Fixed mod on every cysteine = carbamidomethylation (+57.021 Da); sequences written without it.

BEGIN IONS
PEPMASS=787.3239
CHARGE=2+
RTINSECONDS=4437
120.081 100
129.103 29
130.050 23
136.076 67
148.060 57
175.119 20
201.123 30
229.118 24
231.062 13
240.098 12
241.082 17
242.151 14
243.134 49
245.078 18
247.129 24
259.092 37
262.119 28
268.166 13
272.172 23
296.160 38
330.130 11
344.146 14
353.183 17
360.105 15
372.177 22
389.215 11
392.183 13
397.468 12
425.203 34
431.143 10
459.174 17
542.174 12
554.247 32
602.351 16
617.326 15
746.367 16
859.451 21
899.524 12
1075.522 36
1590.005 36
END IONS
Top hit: (pyro)-QALEEADDLDDEVE - 0.90
Modified residues: cyclisation to pyroglutamate on the N-terminus
Molecular formula: C64H96N14O32
Calculated mass: 1572.6315 Da
Mass error: +1.1 ppm
Matched intensity: 33%
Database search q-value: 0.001
Protein: Proteasome subunit alpha type-3 (G4VHX9)
Organism: Schistosoma mansoni
Stretches of unproven order: Q1-L3, A6-E12
Marked peaks:
  148.060 y1
  247.129 y2
  296.160 b3
  425.203 b4
  554.247 b5
  130.050 y1-H2O
  229.118 y2-H2O
  268.166 a3
  330.130 internal-EEA
  344.146 internal-DDL
  360.105 internal-DDE
  372.177 internal-LEE
  431.143 internal-EADD
  459.174 internal-DDLD

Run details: Organism of origin: Schistosoma mansoni. Recorded for this sample: material: esophageal fragment; time: adult, 45 days after mouse infection. Proteolytic enzyme: trypsin.